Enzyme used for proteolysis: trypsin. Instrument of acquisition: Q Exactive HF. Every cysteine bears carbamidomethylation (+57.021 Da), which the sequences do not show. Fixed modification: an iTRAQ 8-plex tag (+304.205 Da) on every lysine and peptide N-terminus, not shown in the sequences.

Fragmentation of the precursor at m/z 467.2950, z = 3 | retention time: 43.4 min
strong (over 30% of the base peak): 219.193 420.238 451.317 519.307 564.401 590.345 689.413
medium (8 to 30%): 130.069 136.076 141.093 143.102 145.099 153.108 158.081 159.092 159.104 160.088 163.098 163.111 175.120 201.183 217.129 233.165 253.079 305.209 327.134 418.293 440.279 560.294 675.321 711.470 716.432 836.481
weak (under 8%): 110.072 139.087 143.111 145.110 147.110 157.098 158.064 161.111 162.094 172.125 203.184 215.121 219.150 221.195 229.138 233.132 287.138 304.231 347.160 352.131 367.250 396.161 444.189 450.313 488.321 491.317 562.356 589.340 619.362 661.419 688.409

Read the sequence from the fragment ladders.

Charge 3+ and m/z 467.2950 put the neutral mass of the precursor at 1398.863 Da.

We read the y series from the C-terminus, starting from water plus a proton (19.018):
y1 451.317: +432.299 = K(+304.21)
y2 564.401: +113.084 = L/I
y3 711.470: +147.069 = F
Spacing between the final y ion and MH+: 688.40 = an unresolved gap

b series, read from the N-terminus, starting from a proton (1.007):
b1 420.238: +419.231 = D with the terminal +304.21
b2 519.307: +99.069 = V
b3 590.345: +71.038 = A
b4 689.413: +99.068 = V
b5 836.481: +147.068 = F
Remaining mass between the last b ion and MH+ - H2O: 545.38 = possibly K(+304.21) + L/I (order not shown)

This spectrum was matched to DVAVFLK, which has a computed mass of 1398.870 Da. Caveat: nothing in these steps tells L from I.

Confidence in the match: very strong, 98%
Assignments: b(1)+ 420.24 | y(1)+ 451.32 | a(2)+ 491.32 | b(2)+ 519.31 | y(2)+ 564.40 | b(3)+ 590.35 | a(4)+ 661.42 | b(4)+ 689.41 | y(3)+ 711.47 | b(5)+ 836.48